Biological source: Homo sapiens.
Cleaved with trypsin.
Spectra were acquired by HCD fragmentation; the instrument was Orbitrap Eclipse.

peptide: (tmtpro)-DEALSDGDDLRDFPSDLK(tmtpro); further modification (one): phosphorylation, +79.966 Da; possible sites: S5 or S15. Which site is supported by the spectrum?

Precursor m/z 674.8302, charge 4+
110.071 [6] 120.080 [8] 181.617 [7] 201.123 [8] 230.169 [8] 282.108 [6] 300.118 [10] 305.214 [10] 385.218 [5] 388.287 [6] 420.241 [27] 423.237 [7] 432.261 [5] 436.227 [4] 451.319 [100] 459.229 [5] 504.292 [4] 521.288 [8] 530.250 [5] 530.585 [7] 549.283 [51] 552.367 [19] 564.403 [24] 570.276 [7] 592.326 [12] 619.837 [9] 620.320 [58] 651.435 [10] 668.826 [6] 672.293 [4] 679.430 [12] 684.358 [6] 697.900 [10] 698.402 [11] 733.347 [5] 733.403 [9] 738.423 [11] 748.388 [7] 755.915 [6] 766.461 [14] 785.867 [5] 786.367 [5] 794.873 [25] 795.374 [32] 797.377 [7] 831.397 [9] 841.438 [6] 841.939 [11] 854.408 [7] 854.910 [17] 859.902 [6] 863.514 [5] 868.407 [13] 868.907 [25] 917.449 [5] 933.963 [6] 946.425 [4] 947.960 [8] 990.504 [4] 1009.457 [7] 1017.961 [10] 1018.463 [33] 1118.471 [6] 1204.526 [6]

site: S5 | peptide: (tmtpro)-DEALS(ph)DGDDLRDFPSDLK(tmtpro). Supporting ion data: y9 2+ at 697.900, y4 at 766.461 and y12 2+ at 841.438. Fit: S5, not S15.

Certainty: 99%
Labelled peaks: 451.319 y1; 620.320 b3; 549.283 b2; 795.374 b12-H3PO4 2+ isotope; 420.241 b1; 794.873 b12-H3PO4 2+; 868.907 b13-H3PO4 2+ isotope; 564.403 y2; 766.461 y4; 868.407 b13-H3PO4 2+; 592.326 a3; 679.430 y3; 698.402 y9 2+ isotope; 841.939 y12 2+ isotope; 1017.961 b16-H3PO4 2+; 697.900 y9 2+; 300.118 int PSD; 305.214 tag ion; 733.403 b4; 521.288 a2; 120.080 Imm-F; 282.108 int PSD-H2O; 1204.526 b9-H3PO4; 841.438 y12 2+; 385.218 int DLR; 432.261 y5 2+; 863.514 y5; 917.449 b6-H3PO4